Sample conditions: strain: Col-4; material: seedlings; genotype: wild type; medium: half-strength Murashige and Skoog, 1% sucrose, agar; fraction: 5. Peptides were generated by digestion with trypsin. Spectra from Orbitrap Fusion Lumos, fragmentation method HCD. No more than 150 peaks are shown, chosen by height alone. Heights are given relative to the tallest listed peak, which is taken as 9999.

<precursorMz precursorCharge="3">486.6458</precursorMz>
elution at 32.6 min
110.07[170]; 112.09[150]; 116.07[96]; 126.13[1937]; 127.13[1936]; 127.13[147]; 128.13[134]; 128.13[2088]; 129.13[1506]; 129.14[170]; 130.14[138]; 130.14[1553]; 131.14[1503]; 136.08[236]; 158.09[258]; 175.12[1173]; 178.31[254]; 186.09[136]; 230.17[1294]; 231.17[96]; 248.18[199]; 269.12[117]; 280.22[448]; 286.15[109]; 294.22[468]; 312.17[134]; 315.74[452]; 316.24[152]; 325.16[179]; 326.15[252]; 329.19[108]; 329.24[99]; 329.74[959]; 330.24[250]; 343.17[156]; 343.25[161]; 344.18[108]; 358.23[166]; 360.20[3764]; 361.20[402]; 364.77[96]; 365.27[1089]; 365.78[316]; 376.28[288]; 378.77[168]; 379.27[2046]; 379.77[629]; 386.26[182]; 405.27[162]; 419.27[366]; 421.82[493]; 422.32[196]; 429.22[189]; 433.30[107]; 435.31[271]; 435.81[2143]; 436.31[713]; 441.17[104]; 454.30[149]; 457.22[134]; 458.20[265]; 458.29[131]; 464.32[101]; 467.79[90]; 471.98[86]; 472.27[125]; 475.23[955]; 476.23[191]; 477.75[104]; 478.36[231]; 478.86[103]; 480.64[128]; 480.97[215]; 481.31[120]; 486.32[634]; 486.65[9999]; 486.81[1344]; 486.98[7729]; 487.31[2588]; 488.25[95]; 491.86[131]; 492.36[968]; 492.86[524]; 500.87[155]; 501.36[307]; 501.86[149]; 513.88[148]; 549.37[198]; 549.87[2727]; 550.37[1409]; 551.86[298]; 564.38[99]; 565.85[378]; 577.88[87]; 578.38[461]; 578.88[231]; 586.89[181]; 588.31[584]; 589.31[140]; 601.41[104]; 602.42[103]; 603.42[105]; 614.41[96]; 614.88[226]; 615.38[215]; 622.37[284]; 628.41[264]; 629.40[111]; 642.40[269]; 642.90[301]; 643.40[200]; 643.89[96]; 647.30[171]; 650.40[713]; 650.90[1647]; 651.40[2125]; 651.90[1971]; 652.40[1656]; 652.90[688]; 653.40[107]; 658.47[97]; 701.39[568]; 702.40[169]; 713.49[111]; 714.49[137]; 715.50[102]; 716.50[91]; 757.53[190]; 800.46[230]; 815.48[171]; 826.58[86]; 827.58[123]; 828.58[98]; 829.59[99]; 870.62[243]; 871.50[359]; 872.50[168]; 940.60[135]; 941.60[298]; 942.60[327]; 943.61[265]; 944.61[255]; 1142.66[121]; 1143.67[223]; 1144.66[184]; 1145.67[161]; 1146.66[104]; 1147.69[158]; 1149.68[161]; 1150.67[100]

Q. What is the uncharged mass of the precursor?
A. Take the m/z, subtract 1.00728, multiply what remains by 3, and you get 1456.916 Da.

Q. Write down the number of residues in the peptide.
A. Peptide length = 9 residues.

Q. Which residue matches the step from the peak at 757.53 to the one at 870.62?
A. Gap 113.09: leucine or isoleucine (L/I), residue mass 113.08.

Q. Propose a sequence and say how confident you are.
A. (tmt)-K(tmt)AVIIN(deam)GQR (0.99)

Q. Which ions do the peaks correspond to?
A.
112.09 → immonium R-NH3
126.13 → tag reporter
127.13 → tag reporter
127.13 → tag reporter
128.13 → tag reporter
128.13 → tag reporter
129.13 → tag reporter
129.14 → tag reporter
130.14 → tag reporter
130.14 → tag reporter
131.14 → tag reporter
158.09 → y1-NH3
175.12 → y1
186.09 → int GQ
230.17 → tag ion
231.17 → tag ion 13C
286.15 → y2-NH3
294.22 → b1(2+)
329.74 → b2(2+)
330.24 → b2(2+) 13C
343.17 → y3-NH3
360.20 → y3
361.20 → y3 13C
379.27 → b3(2+)
379.77 → b3(2+) 13C
435.81 → b4(2+)
436.31 → b4(2+) 13C
457.22 → y4-H2O
458.20 → y4-NH3
475.23 → y4
476.23 → y4 13C
480.64 → precursor-H2O(3+)
480.97 → precursor-NH3(3+)
481.31 → precursor-NH3(3+) 13C
486.65 → precursor(3+)
486.98 → precursor(3+) 13C
487.31 → precursor(3+) 13C2
492.36 → b5(2+)
492.86 → b5(2+) 13C
549.87 → b6(2+)
550.37 → b6(2+) 13C
578.38 → b7(2+)
578.88 → b7(2+) 13C
588.31 → y5
589.31 → y5 13C
658.47 → b2
701.39 → y6
702.40 → y6 13C
757.53 → b3
800.46 → y7
870.62 → b4
871.50 → y8
872.50 → y8 13C

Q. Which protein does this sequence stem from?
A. Beta-galactosidase 4 (BGAL4, Q9SCV8), residues 34 to 42 (other genes whose proteins hold it: 6).

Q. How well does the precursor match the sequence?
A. Taking 486.6450 as the calculated m/z, the error equals +1.7 ppm.